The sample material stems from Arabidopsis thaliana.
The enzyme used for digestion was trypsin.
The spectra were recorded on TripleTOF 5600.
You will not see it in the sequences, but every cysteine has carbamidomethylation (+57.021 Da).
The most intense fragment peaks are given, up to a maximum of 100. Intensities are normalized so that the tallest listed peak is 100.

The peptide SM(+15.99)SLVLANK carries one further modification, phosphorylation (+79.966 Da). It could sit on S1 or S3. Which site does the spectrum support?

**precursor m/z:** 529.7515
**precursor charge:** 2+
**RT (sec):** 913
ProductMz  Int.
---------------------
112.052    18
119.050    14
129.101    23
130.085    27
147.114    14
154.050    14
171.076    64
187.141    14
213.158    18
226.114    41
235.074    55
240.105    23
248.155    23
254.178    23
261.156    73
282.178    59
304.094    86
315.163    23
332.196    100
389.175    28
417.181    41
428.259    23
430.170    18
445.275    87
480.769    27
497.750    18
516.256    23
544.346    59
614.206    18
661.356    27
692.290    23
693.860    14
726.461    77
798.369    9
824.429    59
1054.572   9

With the modification at S3, the peptide reads SM(+15.99)S(+79.97)LVLANK. S3 accounts for b(2) at 235.074 and y(7) at 824.429, which S1 cannot do.

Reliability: confident, 99%
Ion assignments:
y(1)-18: 129.101
y(1)-17: 130.085
y(1): 147.114
b(2)-64: 171.076
internal LV: 213.158
b(2): 235.074
y(2): 261.156
b(3)-98: 304.094
y(3)-17: 315.163
y(3): 332.196
b(4)-98: 417.181
y(4)-17: 428.259
y(4): 445.275
precursor-98^2: 480.769
precursor-64^2: 497.750
b(5)-98: 516.256
y(5): 544.346
y(7)-98: 726.461
y(7): 824.429